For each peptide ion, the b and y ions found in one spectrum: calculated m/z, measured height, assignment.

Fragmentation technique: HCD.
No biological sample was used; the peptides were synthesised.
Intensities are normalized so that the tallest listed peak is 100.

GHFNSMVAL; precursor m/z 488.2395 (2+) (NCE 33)
    132.102 (100) [y1]
    195.088 (28) [b2]
    203.139 (82) [y2]
    272.119 (2) [b5^2]
    342.156 (21) [b3]
    456.199 (14) [b4]
    543.231 (43) [b5]
    674.271 (81) [b6]
    773.340 (42) [b7]
    844.377 (9) [b8]

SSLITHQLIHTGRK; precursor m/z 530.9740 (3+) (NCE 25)
    147.113 (2) [y1]
    175.071 (12) [b2]
    288.155 (21) [b3]
    299.675 (12) [y5^2]
    356.217 (2) [y6^2]
    360.235 (3) [y3]
    384.206 (1) [b7^2]
    401.239 (7) [b4]
    412.759 (1) [y7^2]
    440.748 (3) [b8^2]
    461.283 (11) [y4]
    476.788 (5) [y8^2]
    497.290 (1) [b9^2]
    502.287 (14) [b5]
    545.317 (31) [y9^2]
    565.819 (6) [b10^2]
    595.841 (100) [y10^2]
    598.342 (18) [y5]
    616.343 (3) [b11^2]
    639.346 (2) [b6]
    652.383 (68) [y11^2]
    708.925 (35) [y12^2]
    711.426 (3) [y6]
    722.905 (1) [b13^2]
    752.441 (6) [y13^2]
    767.405 (2) [b7]
    824.510 (2) [y7]
    880.489 (6) [b8]
    952.569 (1) [y8]
    993.573 (4) [b9]

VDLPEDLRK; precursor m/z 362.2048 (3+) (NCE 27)
    147.113 (8) [y1]
    208.653 (3) [y3^2]
    215.103 (6) [b2]
    379.214 (100) [y6^2]
    416.298 (9) [y3]
    435.756 (11) [y7^2]
    493.269 (8) [y8^2]
    531.325 (11) [y4]
    660.367 (8) [y5]
    757.420 (32) [y6]

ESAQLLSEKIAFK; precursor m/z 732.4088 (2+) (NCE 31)
    147.113 (32) [y1]
    217.082 (15) [b2]
    288.119 (8) [b3]
    294.181 (37) [y2]
    365.218 (34) [y3]
    416.178 (33) [b4]
    468.282 (5) [y8^2]
    478.302 (19) [y4]
    524.824 (6) [y9^2]
    529.262 (24) [b5]
    588.853 (13) [y10^2]
    606.397 (16) [y5]
    624.372 (28) [y11^2]
    667.888 (15) [y12^2]
    729.378 (1) [b7]
    735.440 (19) [y6]
    822.472 (100) [y7]
    858.420 (3) [b8]
    935.556 (94) [y8]
    986.515 (3) [b9]
    1048.640 (59) [y9]
    1099.599 (8) [b10]
    1170.636 (11) [b11]
    1176.699 (10) [y10]
    1247.736 (6) [y11]
    1317.705 (4) [b12]

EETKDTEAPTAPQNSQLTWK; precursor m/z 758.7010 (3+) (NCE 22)
    147.113 (3) [y1]
    259.092 (3) [b2]
    274.166 (1) [y4^2]
    333.192 (6) [y2]
    434.240 (6) [y3]
    452.698 (2) [b8^2]
    488.235 (1) [b4]
    501.225 (2) [b9^2]
    502.762 (1) [y8^2]
    547.324 (2) [y4]
    551.288 (100) [y9^2]
    586.807 (14) [y10^2]
    603.262 (1) [b5]
    675.382 (1) [y5]
    685.857 (26) [y12^2]
    699.823 (1) [b13^2]
    704.310 (1) [b6]
    721.375 (3) [y13^2]
    762.414 (4) [y6]
    800.360 (1) [b15^2]
    833.352 (3) [b7]
    876.457 (7) [y7]
    904.389 (17) [b8]
    920.932 (2) [b17^2]
    971.455 (2) [b18^2]
    1004.516 (3) [y8]
    1101.569 (43) [y9]
    1172.606 (2) [y10]
    1173.527 (21) [b11]
    1273.654 (2) [y11]
    1370.706 (1) [y12]

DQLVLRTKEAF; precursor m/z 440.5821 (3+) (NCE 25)
    166.086 (16) [y1]
    237.123 (3) [y2]
    244.093 (24) [b2]
    357.177 (2) [b3]
    366.166 (1) [y3]
    376.208 (4) [y6^2]
    432.751 (23) [y7^2]
    482.285 (42) [y8^2]
    494.261 (1) [y4]
    538.827 (100) [y9^2]
    542.311 (1) [b9^2]
    577.830 (1) [b10^2]
    602.856 (2) [y10^2]
    751.410 (1) [y6]
    864.494 (2) [y7]

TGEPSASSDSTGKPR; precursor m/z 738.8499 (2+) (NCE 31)
    159.076 (7) [b2]
    175.119 (1) [y1]
    272.172 (9) [y2]
    288.119 (7) [b3]
    385.172 (1) [b4]
    400.267 (1) [y3]
    424.217 (1) [y8^2]
    457.288 (2) [y4]
    467.733 (1) [y9^2]
    472.204 (1) [b5]
    503.252 (3) [y10^2]
    543.241 (3) [b6]
    546.768 (4) [y11^2]
    558.336 (1) [y5]
    595.294 (100) [y12^2]
    630.273 (1) [b7]
    645.368 (6) [y6]
    659.815 (3) [y13^2]
    688.326 (2) [y14^2]
    760.395 (4) [y7]
    832.332 (1) [b9]
    847.427 (8) [y8]
    934.459 (16) [y9]
    1005.496 (8) [y10]
    1092.528 (8) [y11]
    1189.581 (19) [y12]
    1205.528 (1) [b13]
    1302.581 (1) [b14]

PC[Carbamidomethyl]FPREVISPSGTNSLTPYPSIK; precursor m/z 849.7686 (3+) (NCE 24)
    147.113 (12) [y1]
    258.091 (25) [b2]
    260.197 (5) [y2]
    403.226 (6) [y7^2]
    405.159 (14) [b3]
    443.716 (14) [b7^2]
    444.282 (55) [y4]
    500.258 (17) [b8^2]
    543.774 (25) [b9^2]
    592.300 (8) [b10^2]
    635.816 (10) [b11^2]
    664.327 (9) [b12^2]
    704.398 (100) [y6]
    714.851 (17) [b13^2]
    731.383 (52) [y14^2]
    771.872 (18) [b14^2]
    774.899 (26) [y15^2]
    805.445 (79) [y7]
    815.388 (35) [b15^2]
    871.930 (9) [b16^2]
    886.424 (11) [b7]
    918.529 (28) [y8]
    922.454 (18) [b17^2]
    999.508 (45) [b8]
    1005.562 (29) [y9]
    1086.540 (54) [b9]
    1119.604 (18) [y10]
    1145.608 (13) [y21^2]
    1270.625 (9) [b11]
    1277.674 (8) [y12]
    1327.646 (8) [b12]
    1364.706 (11) [y13]
    1428.694 (7) [b13]
    1461.758 (10) [y14]

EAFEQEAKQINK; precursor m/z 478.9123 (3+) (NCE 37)
    147.113 (64) [y1]
    201.087 (20) [b2]
    261.156 (100) [y2]
    315.700 (9) [y5^2]
    348.155 (3) [b3]
    351.219 (17) [y6^2]
    374.240 (36) [y3]
    415.740 (7) [y7^2]
    479.769 (15) [y8^2]
    502.298 (45) [y4]
    544.291 (24) [y9^2]
    605.257 (6) [b5]
    617.825 (11) [y10^2]
    630.393 (35) [y5]
    701.430 (51) [y6]
    830.473 (39) [y7]
    958.532 (11) [y8]
    1087.574 (3) [y9]

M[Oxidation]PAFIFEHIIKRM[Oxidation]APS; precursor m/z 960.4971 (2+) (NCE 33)
    203.103 (60) [y2]
    245.095 (100) [b2]
    316.133 (95) [b3]
    463.201 (82) [b4]
    534.803 (13) [y9^2]
    576.285 (44) [b5]
    577.276 (39) [y5]
    705.371 (38) [y6]
    729.400 (22) [y12^2]
    802.935 (27) [y13^2]
    818.455 (45) [y7]
    823.931 (17) [b13^2]
    838.453 (16) [y14^2]
    859.449 (14) [b14^2]
    886.979 (25) [y15^2]
    931.539 (23) [y8]
    1068.598 (61) [y9]
    1102.539 (16) [b9]
    1197.641 (31) [y10]
    1344.709 (67) [y11]
    1457.793 (34) [y12]
    1604.862 (15) [y13]
    1675.899 (16) [y14]